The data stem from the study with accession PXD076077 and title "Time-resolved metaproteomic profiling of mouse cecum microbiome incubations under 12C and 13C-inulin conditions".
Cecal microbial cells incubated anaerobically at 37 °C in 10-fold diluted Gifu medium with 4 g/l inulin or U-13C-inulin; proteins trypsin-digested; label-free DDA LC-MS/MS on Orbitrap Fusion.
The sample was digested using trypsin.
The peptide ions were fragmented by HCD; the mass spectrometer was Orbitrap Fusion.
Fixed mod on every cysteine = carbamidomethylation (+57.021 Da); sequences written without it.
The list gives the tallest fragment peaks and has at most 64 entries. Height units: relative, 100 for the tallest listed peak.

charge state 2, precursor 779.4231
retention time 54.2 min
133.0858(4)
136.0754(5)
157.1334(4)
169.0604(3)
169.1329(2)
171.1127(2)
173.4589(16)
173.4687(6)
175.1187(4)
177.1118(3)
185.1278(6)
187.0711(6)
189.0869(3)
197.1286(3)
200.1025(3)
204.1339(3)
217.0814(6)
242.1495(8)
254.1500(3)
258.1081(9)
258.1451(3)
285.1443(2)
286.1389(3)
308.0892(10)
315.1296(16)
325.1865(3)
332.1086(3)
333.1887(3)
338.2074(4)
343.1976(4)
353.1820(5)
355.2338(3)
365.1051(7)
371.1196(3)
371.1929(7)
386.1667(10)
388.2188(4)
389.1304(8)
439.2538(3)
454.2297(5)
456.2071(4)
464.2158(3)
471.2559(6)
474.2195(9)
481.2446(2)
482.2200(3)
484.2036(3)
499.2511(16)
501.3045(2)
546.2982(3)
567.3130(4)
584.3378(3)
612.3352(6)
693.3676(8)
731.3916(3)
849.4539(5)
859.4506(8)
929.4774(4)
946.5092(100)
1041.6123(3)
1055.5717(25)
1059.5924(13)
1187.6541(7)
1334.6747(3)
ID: IAGEQLPGVFNVSAR - 99%
Modified residues: none; Formula: C69H112N20O21; Calculated mass: 1556.8311 Da; Precursor error: +0.4 ppm; Matched intensity: 60%; Bond coverage: 10 of 14; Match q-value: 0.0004; Order not shown by the fragments: I1-A2, G8-V9, N11-V12, S13-A14
Marked peaks:
a2: 157.1334
int GE-H2O: 169.0604
y1: 175.1187
b2: 185.1278
int GE: 187.0711
b3: 242.1495
int PGV: 254.1500
int EQ: 258.1081
int VSA: 258.1451
int GEQ: 315.1296
y3: 333.1887
a4: 343.1976
b4-H2O: 353.1820
b4: 371.1929
int AGEQ: 386.1667
a5: 471.2559
b5-H2O: 481.2446
b5-NH3: 482.2200
b5: 499.2511
y5: 546.2982
a6: 584.3378
b6: 612.3352
y6: 693.3676
y8: 849.4539
y9-NH3: 929.4774
y9: 946.5092
y10: 1059.5924
y11: 1187.6541